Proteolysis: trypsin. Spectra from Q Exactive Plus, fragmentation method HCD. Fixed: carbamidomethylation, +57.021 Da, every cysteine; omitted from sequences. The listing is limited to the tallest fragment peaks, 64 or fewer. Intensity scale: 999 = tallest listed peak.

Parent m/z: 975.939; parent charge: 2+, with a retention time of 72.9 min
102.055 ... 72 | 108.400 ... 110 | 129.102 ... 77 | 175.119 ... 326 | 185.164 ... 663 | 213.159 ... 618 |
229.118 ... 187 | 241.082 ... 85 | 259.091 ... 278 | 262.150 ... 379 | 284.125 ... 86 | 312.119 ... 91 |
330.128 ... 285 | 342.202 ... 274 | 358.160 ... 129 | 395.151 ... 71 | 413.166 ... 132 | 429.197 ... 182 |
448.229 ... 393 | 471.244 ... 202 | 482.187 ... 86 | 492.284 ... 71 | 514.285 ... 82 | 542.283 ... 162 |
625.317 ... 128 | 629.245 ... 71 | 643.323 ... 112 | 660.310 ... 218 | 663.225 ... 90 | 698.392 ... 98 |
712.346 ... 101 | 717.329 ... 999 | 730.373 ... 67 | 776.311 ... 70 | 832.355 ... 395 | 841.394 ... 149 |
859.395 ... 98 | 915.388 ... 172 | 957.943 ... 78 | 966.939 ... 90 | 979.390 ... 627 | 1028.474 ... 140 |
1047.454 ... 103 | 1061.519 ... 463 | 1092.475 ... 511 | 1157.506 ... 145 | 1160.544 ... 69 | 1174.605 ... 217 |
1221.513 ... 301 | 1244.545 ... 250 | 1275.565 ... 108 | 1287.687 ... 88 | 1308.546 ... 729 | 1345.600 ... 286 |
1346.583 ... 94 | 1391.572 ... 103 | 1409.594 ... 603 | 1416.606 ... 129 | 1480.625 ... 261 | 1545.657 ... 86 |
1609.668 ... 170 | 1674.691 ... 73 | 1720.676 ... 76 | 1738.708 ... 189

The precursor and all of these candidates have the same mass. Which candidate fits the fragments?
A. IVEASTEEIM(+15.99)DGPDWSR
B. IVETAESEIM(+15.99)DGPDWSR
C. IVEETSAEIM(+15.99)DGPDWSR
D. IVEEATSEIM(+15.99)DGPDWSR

D, i.e. IVEEATSEIM(+15.99)DGPDWSR.

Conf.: 99%
Peak annotations: {"175.12": "y1", "262.15": "y2", "448.23": "y3", "660.31": "y5", "717.33": "y6", "832.36": "y7", "979.39": "y8", "1092.48": "y9", "1221.51": "y10", "1308.55": "y11", "1409.59": "y12", "1480.63": "y13", "1609.67": "y14", "1738.71": "y15", "213.16": "b2", "342.20": "b3", "471.24": "b4", "542.28": "b5", "643.32": "b6", "859.40": "b8", "915.39": "y8-CH4SO", "1028.47": "y9-CH4SO", "1244.55": "y11-CH4SO", "1345.60": "y12-CH4SO", "1391.57": "y12-H2O", "625.32": "b6-H2O", "712.35": "b7-H2O", "841.39": "b8-H2O", "185.16": "a2", "514.29": "a5", "966.94": "p-H2O++", "229.12": "internal VE", "241.08": "internal EE-H2O", "259.09": "internal EE", "312.12": "internal EEA-H2O", "330.13": "internal EEA", "358.16": "internal VEE", "429.20": "internal VEEA", "102.06": "immonium E"}